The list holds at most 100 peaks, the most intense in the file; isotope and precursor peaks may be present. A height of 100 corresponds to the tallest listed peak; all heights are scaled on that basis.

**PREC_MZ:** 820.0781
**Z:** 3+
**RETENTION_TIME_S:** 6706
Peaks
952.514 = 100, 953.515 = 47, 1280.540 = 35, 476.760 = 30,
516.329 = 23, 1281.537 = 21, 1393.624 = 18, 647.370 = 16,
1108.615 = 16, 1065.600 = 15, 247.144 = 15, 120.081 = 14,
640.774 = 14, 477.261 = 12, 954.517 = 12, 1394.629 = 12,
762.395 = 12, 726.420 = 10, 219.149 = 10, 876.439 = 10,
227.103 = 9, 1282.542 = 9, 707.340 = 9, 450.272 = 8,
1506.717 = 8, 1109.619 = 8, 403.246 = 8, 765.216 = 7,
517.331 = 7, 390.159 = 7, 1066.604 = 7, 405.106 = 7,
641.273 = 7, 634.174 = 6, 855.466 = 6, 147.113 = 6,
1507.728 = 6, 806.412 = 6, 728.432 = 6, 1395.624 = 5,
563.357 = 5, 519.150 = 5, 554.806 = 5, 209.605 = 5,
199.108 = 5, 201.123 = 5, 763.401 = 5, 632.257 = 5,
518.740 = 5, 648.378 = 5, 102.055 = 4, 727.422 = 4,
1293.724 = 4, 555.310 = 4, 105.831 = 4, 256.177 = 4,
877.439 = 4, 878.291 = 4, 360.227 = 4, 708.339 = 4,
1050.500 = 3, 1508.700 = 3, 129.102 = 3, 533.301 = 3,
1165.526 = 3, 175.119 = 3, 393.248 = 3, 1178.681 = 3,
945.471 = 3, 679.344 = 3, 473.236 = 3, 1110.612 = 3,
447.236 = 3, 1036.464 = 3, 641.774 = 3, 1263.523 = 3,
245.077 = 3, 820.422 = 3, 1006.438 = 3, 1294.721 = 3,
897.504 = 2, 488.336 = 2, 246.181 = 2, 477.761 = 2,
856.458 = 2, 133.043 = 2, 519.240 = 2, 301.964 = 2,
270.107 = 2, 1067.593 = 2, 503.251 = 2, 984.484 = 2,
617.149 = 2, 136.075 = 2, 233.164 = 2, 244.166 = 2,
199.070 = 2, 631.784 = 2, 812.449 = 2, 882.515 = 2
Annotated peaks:
y1 +K 147.113
y2 +V 246.181
y3 +F 393.248
y4 +G 450.272
y5 +L 563.357
y6 +Y 726.420
y7 +E 855.466
y8 +P 952.514
y8(2+) 476.760
y9 +I 1065.600
y9(2+) 533.301
y10 +I 1178.681
b2 +RV 256.177
b3 +F 403.246
b4 +I 516.329
b5 +M 647.370
b6 +D 762.395
b7 +N 876.439
b8 +C(cam) 1036.464
b8(2+) 518.740
b10 +ED 1280.540
b10(2+) 640.774
b11 +I 1393.624
b12 +I 1506.717
y1-18 129.102
b2-17(2+) 120.081
b10-17 1263.523
b10-17(2+) 632.257
a4 488.336
internal PE-28 199.108
internal VF-28 219.149
internal PE 227.103
internal ED 245.077
internal VF 247.144
internal VFI 360.227
internal C(cam)ED 405.106
internal IPEY 503.251
internal DNC(cam)E 519.150
internal PEYLGF 707.340
immonium E 102.055
immonium C(cam) 133.043
immonium Y 136.075
y8(2+) iso1 477.261
y8(2+) iso2 477.761
b4 iso1 517.331
b8(2+) iso1 519.240
b10(2+) iso1 641.273
b10(2+) iso2 641.774
b5 iso1 648.378
internal PEYLGF iso1 708.339
y6 iso1 727.422
b6 iso1 763.401
b7 iso1 877.439
y8 iso1 953.515
y8 iso2 954.517
y9 iso1 1066.604
b10 iso1 1281.537
b10 iso2 1282.542
b11 iso1 1394.629
b11 iso2 1395.624
b12 iso1 1507.728
Likeliest peptide: RVFIMDNC(cam)EDIIPEYLGFVK
Match confidence: 99%
Modifications: carbamidomethylation on C8
Chemical formula: C112H172N26O32S2
Precursor mass error: +2.1 ppm
Intensity explained: 81%
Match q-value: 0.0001

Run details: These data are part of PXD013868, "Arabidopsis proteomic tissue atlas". The sample was obtained from Arabidopsis thaliana. Tissues homogenized, trypsin digested; full proteome fractionated by hydrophilic strong anion exchange (24 fractions), phosphopeptides IMAC-enriched and basic RP fractionated; native SEC (Superose 6, 80 fractions); DDA on Q Exactive HF. Recorded for this sample: strain: Columbia-0; genotype: wild type. Protease used: trypsin. Spectra were acquired by HCD fragmentation; the instrument was Q Exactive HF.